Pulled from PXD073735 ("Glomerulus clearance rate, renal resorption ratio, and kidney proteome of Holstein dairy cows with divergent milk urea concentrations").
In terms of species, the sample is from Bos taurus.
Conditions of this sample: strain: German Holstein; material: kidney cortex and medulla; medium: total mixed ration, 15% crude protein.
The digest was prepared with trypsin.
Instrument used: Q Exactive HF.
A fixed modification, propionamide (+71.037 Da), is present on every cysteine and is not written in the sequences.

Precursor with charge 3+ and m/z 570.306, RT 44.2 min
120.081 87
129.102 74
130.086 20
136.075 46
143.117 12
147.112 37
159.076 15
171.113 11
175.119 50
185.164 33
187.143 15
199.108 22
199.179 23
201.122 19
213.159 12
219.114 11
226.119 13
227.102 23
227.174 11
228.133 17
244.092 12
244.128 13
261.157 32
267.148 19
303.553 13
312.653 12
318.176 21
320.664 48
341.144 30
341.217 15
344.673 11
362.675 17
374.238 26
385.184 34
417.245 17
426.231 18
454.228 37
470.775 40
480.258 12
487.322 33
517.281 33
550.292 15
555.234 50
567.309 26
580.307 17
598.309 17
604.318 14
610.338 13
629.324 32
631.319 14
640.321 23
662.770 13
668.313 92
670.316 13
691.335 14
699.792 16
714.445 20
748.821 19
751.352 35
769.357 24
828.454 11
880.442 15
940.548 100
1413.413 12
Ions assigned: 147.112 is y1 +K, 261.157 is y2 +N, 374.238 is y3 +L, 487.322 is y4 +I, 714.445 is y6 +NI, 940.548 is y8 +PE, 470.775 is y8++, 555.234 is b5, 668.313 is b6 +I, 769.357 is b7 +T, 385.184 is b7++, 129.102 is y1-H2O, 130.086 is y1-NH3, 244.128 is y2-NH3, 604.318 is b6-CH4SO, 751.352 is b7-H2O, 219.114 is a2, 640.321 is a6, 341.144 is int(PEN), 341.217 is int(NII), 426.231 is int(NITP), 454.228 is int(PENI), 567.309 is int(PENII)
Top candidate: M[+15.9949]VHGNITPENIILNK
Reliability: 0.99
Formula: C74H125N21O23S
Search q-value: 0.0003
From protein: SCY1-like protein 2 (SCYL2, A6QLN8)
Protein positions: 174-188
Protein's organism: Bos taurus
Neutral mass: 1707.896 Da